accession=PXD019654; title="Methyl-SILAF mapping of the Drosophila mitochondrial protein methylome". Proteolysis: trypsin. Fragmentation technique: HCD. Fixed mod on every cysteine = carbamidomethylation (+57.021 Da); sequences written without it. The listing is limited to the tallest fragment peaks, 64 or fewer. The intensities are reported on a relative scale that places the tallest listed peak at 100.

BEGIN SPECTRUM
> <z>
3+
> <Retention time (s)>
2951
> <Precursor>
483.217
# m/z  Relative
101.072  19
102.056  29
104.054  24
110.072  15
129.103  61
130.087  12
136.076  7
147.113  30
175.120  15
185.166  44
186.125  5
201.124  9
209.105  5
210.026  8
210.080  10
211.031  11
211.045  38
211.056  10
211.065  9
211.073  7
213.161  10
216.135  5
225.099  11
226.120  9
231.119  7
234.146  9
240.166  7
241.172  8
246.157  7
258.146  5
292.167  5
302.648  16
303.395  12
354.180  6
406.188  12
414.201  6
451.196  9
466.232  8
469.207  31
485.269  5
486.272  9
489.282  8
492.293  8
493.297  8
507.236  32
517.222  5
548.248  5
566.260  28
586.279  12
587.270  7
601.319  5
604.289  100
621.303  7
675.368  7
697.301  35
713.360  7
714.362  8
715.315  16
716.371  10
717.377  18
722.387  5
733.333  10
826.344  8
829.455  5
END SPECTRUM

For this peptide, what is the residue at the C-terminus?
Arginine (R)

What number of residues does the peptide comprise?
A total of 13 residues.

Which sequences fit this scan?
EGGKDPMEPTCAR
Confidence: 99%

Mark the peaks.
175.120 = y1; 246.157 = y2; 406.188 = y3; 507.236 = y4; 604.289 = y5; 302.648 = y5++; 733.333 = y6; 715.315 = b7; 586.279 = y5-H2O; 354.180 = b4-H2O; 469.207 = b5-H2O; 566.260 = b6-H2O; 697.301 = b7-H2O; 826.344 = b8-H2O; 102.056 = a1; 186.125 = internal-GK; 104.054 = Imm-M